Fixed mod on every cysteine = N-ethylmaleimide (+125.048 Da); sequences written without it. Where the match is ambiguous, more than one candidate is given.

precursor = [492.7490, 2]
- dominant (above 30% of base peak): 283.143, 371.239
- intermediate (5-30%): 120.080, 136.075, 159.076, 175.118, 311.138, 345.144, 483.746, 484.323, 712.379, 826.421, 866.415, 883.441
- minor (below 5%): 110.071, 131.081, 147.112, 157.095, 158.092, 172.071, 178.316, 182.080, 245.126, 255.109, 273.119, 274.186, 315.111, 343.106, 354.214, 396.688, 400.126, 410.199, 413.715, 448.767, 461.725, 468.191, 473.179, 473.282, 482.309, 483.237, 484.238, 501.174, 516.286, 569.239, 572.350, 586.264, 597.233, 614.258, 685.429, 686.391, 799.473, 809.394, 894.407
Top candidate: TGNCLPVR (99%)
Intensity explained: 44%; Protein match: Large ribosomal subunit protein uL2m (FGENESH: predicted gene_8.105, A0A0K3CFA8); Residues: 244-251; Organism: Rhodotorula toruloides; Residues whose order the peaks leave open: none
Ions assigned: 371.239 -> y3 | 712.379 -> y5 | 826.421 -> y6 | 484.323 -> y4 | 883.441 -> y7 | 159.076 -> b2 | 866.415 -> y7-NH3 | 175.118 -> y1 | 483.746 -> p-H2O++ | 131.081 -> a2 | 273.119 -> b3 | 484.238 -> p-NH3++ | 809.394 -> y6-NH3 | 501.174 -> b4 | 473.179 -> a4 | 343.106 -> internal NC | 315.111 -> internal NC-CO | 274.186 -> y2 | 158.092 -> y1-NH3 | 586.264 -> a5 | 172.071 -> internal GN | 255.109 -> b3-H2O | 354.214 -> y3-NH3 | 597.233 -> b5-NH3 | 245.126 -> a3 | 400.126 -> internal GNC | 413.715 -> y6++ | 614.258 -> b5

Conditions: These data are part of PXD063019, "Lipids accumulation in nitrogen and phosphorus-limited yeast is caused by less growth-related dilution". The study's record names Yarrowia lipolytica and Rhodotorula toruloides. Sample conditions: strain: IFO0880; material: cells; method: label-free data-dependent acquisition, Orbitrap Fusion Lumos. Digestion was done with trypsin. The peptide ions were fragmented by HCD.